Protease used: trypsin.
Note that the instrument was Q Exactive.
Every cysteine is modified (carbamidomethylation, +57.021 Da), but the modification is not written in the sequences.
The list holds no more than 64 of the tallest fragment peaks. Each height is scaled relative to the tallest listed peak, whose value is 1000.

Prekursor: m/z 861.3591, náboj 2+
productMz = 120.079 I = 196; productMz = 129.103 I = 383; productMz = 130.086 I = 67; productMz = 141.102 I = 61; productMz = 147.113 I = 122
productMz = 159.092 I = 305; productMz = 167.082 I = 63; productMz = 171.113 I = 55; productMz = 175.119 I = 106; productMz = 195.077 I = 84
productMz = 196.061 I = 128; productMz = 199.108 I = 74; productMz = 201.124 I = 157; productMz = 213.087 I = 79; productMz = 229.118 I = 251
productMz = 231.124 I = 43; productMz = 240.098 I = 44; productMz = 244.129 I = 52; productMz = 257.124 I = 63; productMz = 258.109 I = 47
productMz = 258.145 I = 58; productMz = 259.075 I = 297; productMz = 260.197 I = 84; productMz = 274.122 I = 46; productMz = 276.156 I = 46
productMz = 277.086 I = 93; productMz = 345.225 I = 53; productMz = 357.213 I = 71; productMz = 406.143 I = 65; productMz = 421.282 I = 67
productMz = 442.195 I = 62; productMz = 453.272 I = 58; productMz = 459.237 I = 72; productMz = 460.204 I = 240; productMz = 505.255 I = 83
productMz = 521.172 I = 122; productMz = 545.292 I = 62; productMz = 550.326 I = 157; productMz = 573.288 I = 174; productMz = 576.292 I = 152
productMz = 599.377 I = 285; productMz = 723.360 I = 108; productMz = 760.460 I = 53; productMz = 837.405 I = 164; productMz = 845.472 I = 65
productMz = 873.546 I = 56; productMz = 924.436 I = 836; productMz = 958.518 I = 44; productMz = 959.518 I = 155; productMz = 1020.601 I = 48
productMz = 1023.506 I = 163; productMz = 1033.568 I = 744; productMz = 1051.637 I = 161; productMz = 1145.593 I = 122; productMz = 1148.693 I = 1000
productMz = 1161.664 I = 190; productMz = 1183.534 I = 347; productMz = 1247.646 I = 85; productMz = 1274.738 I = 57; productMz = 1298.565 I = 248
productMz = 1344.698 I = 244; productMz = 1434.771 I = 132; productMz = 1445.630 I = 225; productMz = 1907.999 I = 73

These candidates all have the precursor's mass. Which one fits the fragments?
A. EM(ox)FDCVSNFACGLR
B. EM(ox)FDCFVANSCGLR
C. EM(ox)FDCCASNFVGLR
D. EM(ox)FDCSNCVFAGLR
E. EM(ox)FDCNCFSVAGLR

Answer: A, EM(ox)FDCVSNFACGLR. Count of matched b and y ions: 12 for A, 8 for B, 7 for C, 7 for D and 7 for E.

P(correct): 99%
Peak annotations: y1+ at 175.119 | y3+ at 345.225 | y4+ at 505.255 | y5+ at 576.292 | y6+ at 723.360 | y7+ at 837.405 | y8+ at 924.436 | y9+ at 1023.506 | y10+ at 1183.534 | y11+ at 1298.565 | y12+ at 1445.630 | b2+ at 277.086 | b2-CH4SO+ at 213.087 | b2-H2O+ at 259.075 | b3-H2O+ at 406.143 | b4-H2O+ at 521.172 | Imm-F at 120.079
Probable second peptide in the scan: SEKDLPPLIEPIIEK (2+), giving y1+ at 147.113 | y2+ at 276.156 | b4+ at 460.204 | b5+ at 573.288 | y5+ at 599.377 | y9+ at 1051.637 | y10+ at 1148.693